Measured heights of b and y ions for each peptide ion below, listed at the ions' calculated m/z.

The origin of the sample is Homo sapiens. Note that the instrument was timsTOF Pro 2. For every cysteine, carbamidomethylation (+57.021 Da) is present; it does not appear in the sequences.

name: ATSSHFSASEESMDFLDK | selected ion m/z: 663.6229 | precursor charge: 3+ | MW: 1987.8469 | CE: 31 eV
Peak  m/z  INTENSITY  annotation
1  262.140  57  y2
2  375.224  41  y3
3  428.199  70  y7²⁺
4  438.696  54  b9²⁺
5  484.215  54  b5
6  503.217  34  b10²⁺
7  522.292  14  y4
8  567.739  42  b11²⁺
9  600.758  19  y10²⁺
10  611.255  76  b12²⁺
11  636.277  19  y11²⁺
12  637.319  37  y5
13  676.775  38  b13²⁺
14  679.793  23  y12²⁺
15  718.315  36  b7
16  753.327  14  y13²⁺
17  768.360  24  y6
18  789.353  41  b8
19  807.822  40  b15²⁺
20  855.392  100  y7
21  876.385  25  b9
22  908.888  43  y16²⁺
23  959.412  36  y17²⁺
24  984.434  88  y8
25  1005.427  28  b10
26  1113.477  24  y9
27  1134.470  3  b11
28  1200.509  18  y10

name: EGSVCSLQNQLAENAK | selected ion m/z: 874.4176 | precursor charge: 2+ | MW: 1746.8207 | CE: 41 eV
Peak  m/z  INTENSITY  annotation
1  218.150  56  y2
2  332.193  99  y3
3  461.235  76  y4
4  532.273  22  y5
5  533.202  74  b5
6  645.357  49  y6
7  773.415  66  y7
8  861.377  71  b8
9  887.458  100  y8
10  975.420  55  b9
11  1015.517  74  y9
12  1103.479  31  b10
13  1215.633  51  y11
14  1216.563  65  b11
15  1375.663  28  y12

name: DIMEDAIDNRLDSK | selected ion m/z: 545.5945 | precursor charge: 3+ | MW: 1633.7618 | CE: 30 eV
Peak  m/z  INTENSITY  annotation
1  516.278  95  y9²⁺
2  638.312  73  y11²⁺
3  703.833  100  y12²⁺
4  732.400  56  y6
5  847.427  61  y7
6  960.511  54  y8
7  1031.548  65  y9
8  1146.575  37  y10

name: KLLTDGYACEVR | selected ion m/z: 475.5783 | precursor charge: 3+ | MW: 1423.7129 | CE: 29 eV
Peak  m/z  INTENSITY  annotation
1  274.187  19  y2
2  355.270  34  b3
3  403.230  37  y3
4  456.318  18  b4
5  563.261  100  y4
6  571.345  25  b5
7  628.366  52  b6
8  634.298  55  y5
9  791.430  29  b7
10  797.361  17  y6
11  854.383  17  y7
12  862.467  24  b8
13  969.409  15  y8

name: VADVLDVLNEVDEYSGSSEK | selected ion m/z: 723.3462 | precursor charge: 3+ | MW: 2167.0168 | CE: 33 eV
Peak  m/z  INTENSITY  annotation
1  286.140  63  b3
2  363.187  65  y3
3  379.172  100  y7²⁺
4  507.241  58  y5
5  594.273  35  y6
6  613.319  56  b6
7  712.388  36  b7
8  728.826  36  y13²⁺
9  757.336  35  y7
10  825.472  28  b8
11  886.379  11  y8
12  1001.406  54  y9
13  1068.557  22  b10
14  1100.474  22  y10
15  1167.626  21  b11

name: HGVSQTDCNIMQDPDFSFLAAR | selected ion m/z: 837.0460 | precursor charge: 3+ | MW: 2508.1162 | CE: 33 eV
Peak  m/z  INTENSITY  annotation
1  246.156  54  y2
2  317.193  32  y3
3  381.188  68  b4
4  430.277  78  y4
5  500.201  60  b9²⁺
6  509.247  37  b5
7  512.267  92  y9²⁺
8  556.743  81  b10²⁺
9  610.294  50  b6
10  622.263  58  b11²⁺
11  633.809  54  y11²⁺
12  664.378  55  y6
13  686.293  86  b12²⁺
14  699.330  57  y12²⁺
15  725.321  57  b7
16  743.806  58  b13²⁺
17  811.446  29  y7
18  812.893  68  y14²⁺
19  885.352  46  b8
20  926.473  58  y8
21  966.896  61  b17²⁺
22  999.395  53  b9
23  1023.526  100  y9
24  1108.491  64  y19²⁺
25  1112.479  48  b10
26  1132.491  49  b20²⁺
27  1138.553  24  y10
28  1243.519  31  b11
29  1266.611  50  y11
30  1397.652  56  y12

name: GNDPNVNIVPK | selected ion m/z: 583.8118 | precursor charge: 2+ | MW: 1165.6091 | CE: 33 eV
Peak  m/z  INTENSITY  annotation
1  244.166  100  y2
2  343.234  42  y3
3  456.318  30  y4
4  498.194  39  b5
5  570.361  50  y5
6  597.263  50  b6
7  669.429  43  y6
8  783.472  56  y7
9  824.390  36  b8
10  880.525  45  y8
11  995.552  34  y9